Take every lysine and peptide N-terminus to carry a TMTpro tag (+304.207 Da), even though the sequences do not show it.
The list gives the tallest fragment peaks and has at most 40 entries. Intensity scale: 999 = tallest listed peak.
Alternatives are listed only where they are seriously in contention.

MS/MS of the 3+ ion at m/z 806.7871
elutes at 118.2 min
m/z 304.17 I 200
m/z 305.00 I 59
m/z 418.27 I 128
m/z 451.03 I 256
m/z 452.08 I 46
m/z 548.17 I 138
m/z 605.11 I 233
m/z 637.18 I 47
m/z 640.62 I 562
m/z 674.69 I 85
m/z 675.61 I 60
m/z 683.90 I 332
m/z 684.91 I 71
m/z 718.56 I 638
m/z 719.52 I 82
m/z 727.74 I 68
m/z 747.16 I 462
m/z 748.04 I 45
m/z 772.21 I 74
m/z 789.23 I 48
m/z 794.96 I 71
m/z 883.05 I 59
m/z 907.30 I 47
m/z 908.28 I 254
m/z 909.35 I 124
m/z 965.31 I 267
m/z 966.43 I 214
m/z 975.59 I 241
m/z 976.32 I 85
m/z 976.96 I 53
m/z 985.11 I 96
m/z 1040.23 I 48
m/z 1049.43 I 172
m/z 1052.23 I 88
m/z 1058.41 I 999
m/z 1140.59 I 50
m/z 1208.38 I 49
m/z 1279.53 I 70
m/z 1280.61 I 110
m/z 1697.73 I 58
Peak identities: y3 = 304.17, b1 = 418.27, y4 = 451.03, y4 isotope = 452.08, b8++ = 548.17, b9++ = 605.11, y6 = 637.18, b10++ = 640.62, b11-H2O++ = 674.69, b11++ = 683.90, b12-H2O++ = 718.56, b12++ = 727.74, b13-H2O++ = 747.16, y9 = 908.28, y9 isotope = 909.35, y10 = 965.31, b18-H2O++ = 975.59, b19-H2O++ or b19-NH3++ = 1049.43, y11 = 1052.23, b19++ = 1058.41, b10 = 1279.53
Putative IDs: {"LPGSPLILIASSGPSSSVFPTS": 0.90}
Error: +0.7 ppm | Explained intensity: 80% | Backbone bonds with an ion: 10 of 21 | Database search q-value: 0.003 | Taxon: Homo sapiens | Termini: one end was not made by the enzyme | Order not shown by the fragments: P2-L8, P14-S16, S17-V18, P20-S22

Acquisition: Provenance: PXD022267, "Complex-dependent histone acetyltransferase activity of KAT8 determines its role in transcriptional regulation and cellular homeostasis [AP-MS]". Species sampled: Homo sapiens. The sample: strain: THP-1; material: cells, anti-FLAG immunoprecipitate; treatment: anti-FLAG pull-down; mixed bait: parental, FLAG-KANSL2, FLAG-KANSL3, FLAG-KAT8. Enzymatic digestion was performed using trypsin. Instrument: Orbitrap Fusion Lumos; fragmentation: CID. Fragment tolerance: 0.5 m/z.